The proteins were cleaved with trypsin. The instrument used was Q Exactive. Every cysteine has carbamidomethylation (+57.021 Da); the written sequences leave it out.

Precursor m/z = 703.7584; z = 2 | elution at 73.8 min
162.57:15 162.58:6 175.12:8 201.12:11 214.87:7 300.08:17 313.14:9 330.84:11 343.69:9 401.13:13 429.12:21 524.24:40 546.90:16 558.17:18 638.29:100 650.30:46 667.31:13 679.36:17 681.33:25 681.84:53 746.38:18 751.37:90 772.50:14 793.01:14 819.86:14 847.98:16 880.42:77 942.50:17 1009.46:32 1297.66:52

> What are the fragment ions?
| m/z | ion |
|---|---|
| 175.12 | y1+ +R |
| 524.24 | y4+ +SFD |
| 638.29 | y5+ +N |
| 751.37 | y6+ +L |
| 880.42 | y7+ +E |
| 1009.46 | y8+ +E |
| 300.08 | b3-H3PO4+ |
| 429.12 | b4-H3PO4+ |
| 558.17 | b5-H3PO4+ |

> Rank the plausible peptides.
DS[+79.9663]DEELNSFDR
Assignment confidence: near certain

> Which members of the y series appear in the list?
y1, y4, y5, y6, y7 and y8.

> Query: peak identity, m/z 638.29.
The peak at m/z 638.29 is assigned to y5+, which represents the last 5 residues (NSFDR), charge 1+.

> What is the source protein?
Prostaglandin E synthase 3 (LOC113065460, A0A6P6M9D2, Carassius auratus), residues 112 to 122.

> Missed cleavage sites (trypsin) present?
No.